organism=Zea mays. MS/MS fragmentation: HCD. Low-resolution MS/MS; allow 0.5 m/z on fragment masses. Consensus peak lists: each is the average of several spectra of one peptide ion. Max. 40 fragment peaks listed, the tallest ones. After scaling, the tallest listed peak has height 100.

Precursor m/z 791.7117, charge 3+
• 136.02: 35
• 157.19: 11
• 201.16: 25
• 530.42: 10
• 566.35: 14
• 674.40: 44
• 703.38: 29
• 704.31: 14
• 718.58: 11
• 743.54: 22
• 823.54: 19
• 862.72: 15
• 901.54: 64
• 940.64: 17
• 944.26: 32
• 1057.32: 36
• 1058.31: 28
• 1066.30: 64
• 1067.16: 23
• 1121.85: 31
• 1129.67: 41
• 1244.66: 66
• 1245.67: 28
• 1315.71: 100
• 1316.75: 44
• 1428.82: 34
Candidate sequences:
* IEEDYGTHIADLDINELQER [90%]
PTMs: none
Chemical formula: C101H157N27O39
Monoisotopic mass: 2372.1132 Da
Order not fixed by the main ion series: I1-E2, E3-D4, G6-H8, L12-D13, I14-N15, E16-R20
Annotation: y11 at 1315.71, y10 at 1244.66, y7 at 901.54, y18++ at 1066.30, y11 iso1 at 1316.75, y5 at 674.40, y9 at 1129.67, immonium Y at 136.02, y12 at 1428.82, y16++ at 944.26, y10 iso1 at 1245.67, y15++ at 862.72, y1-H2O at 157.19